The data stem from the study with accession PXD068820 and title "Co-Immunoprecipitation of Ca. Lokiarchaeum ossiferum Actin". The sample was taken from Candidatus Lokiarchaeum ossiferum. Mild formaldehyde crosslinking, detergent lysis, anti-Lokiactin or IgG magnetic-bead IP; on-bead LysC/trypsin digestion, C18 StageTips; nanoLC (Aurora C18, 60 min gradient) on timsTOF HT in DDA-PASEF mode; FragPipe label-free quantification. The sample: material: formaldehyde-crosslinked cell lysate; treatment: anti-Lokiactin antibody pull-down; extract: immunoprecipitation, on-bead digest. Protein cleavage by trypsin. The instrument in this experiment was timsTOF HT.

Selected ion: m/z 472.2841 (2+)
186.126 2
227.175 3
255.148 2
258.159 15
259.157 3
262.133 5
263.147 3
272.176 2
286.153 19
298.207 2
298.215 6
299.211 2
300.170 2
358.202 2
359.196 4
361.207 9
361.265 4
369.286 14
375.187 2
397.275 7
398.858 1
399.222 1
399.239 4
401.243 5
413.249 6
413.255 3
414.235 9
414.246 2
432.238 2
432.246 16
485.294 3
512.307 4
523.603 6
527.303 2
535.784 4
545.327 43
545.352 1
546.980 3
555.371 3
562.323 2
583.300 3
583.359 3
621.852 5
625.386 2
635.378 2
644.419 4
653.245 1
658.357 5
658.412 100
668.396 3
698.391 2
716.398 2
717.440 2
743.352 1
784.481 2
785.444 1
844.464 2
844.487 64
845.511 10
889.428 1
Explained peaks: IL internal (227.175), a2 (258.159), b2 (286.153), ILA internal (298.215), y3 (361.207), b3 (399.239), y4-H2O (414.235), y4 (432.246), y5 (545.327), b5 (583.359), y6 (658.412)
Proposed peptides: {"REILAQTL": "moderate"}